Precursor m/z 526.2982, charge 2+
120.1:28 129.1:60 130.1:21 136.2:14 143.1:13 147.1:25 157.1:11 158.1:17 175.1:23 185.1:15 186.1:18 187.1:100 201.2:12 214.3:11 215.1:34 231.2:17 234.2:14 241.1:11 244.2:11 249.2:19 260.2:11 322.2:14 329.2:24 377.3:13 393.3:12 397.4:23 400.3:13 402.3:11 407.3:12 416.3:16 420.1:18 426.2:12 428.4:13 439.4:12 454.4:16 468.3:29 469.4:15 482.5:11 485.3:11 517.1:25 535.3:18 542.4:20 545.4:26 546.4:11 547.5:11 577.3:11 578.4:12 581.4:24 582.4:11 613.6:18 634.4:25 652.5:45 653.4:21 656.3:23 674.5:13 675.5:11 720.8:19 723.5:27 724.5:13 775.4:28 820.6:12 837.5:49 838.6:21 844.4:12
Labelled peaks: 187.1 = a2; 129.1 = y1-H2O; 837.5 = y8; 652.5 = y6; 215.1 = b2; 468.3 = y4; 775.4 = b8-NH3; 723.5 = y7; 147.1 = y1; 581.4 = y5; 329.2 = b3; 397.4 = y3; 653.4 = y6 isotope; 838.6 = y8 isotope; 400.3 = b4; 724.5 = y7 isotope; 260.2 = y2; 582.4 = y5 isotope
Candidate: DVNAAIAHIK (prob. 99%)
Mods: none
Formula: C46H78N14O14
Theoretical neutral mass: 1050.5822 Da
Share of listed intensity explained: 44%
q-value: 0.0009
Precursor neutral mass: 1050.582 Da

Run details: The sample originates from Exaiptasia diaphana. Sample details: material: host tissue fraction (symbionts removed). The peptides come from proteins digested with trypsin. Peptides were fragmented with HCD and the spectra were recorded on Orbitrap Fusion Lumos. MS2 resolution: low (0.5 m/z tolerance).